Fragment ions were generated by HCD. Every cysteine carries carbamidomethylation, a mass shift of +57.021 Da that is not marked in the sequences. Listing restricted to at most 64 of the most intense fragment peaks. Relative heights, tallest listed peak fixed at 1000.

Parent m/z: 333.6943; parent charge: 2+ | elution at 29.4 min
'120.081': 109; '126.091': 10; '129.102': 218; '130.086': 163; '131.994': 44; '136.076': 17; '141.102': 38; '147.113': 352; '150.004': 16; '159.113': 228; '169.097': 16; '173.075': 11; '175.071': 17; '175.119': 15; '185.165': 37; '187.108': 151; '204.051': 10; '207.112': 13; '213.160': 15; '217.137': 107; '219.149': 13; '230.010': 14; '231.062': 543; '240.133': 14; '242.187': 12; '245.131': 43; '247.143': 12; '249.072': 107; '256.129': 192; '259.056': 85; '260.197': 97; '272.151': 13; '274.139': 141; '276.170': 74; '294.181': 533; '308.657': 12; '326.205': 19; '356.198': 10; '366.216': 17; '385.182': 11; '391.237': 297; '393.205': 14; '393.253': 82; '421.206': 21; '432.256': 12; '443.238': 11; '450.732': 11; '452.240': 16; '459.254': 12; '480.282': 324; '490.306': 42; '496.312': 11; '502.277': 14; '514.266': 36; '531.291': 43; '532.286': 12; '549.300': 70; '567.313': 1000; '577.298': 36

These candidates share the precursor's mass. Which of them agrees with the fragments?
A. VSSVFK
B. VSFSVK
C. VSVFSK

A
Series b and y, matched ions: 7 for A, 5 for B and 4 for C.

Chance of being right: 0.98
Peak assignments: 147.113 = y1, 294.181 = y2, 393.253 = y3, 480.282 = y4, 567.313 = y5, 187.108 = b2, 274.139 = b3, 129.102 = y1-H2O, 130.086 = y1-NH3, 276.170 = y2-H2O, 549.300 = y5-H2O, 169.097 = b2-H2O, 256.129 = b3-H2O, 159.113 = a2, 175.071 = internal SS, 219.149 = internal VF-CO, 247.143 = internal VF, 421.206 = internal SSVF, 120.081 = F immonium